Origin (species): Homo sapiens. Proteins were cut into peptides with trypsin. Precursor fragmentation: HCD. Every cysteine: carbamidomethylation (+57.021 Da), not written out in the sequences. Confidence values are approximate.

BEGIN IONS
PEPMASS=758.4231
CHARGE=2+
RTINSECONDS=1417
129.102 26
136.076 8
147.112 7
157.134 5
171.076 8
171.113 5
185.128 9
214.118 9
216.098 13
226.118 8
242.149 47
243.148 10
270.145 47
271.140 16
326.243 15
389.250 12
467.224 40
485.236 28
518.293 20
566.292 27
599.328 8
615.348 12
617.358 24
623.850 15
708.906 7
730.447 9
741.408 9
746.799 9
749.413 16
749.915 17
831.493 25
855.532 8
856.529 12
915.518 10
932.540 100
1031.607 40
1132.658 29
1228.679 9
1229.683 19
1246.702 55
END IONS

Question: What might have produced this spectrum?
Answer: [+42.0106]-AGVNTVTTLVENKK, probability 0.99

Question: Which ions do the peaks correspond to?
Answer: y8 (932.540); y11 (1246.702); a3 (242.149); b3 (270.145); y9 (1031.607); b5-H2O (467.224); y10 (1132.658); b5 (485.236); b6-H2O (566.292); y1-H2O (129.102); y7 (831.493); y5 (617.358); y4 (518.293); y11-NH3 (1229.683); p-NH3²⁺ (749.915); p-H2O²⁺ (749.413); int(GVN) (271.140); y11²⁺ (623.850); int(NT) (216.098); y3 (389.250); y8-NH3 (915.518); y11-H2O (1228.679); int(VN) (214.118); y6 (730.447); b2 (171.076); y1 (147.112)

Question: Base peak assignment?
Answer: The peak at m/z 932.540 belongs to y8, i.e. the last 8 residues (TTLVENKK), charge 1+.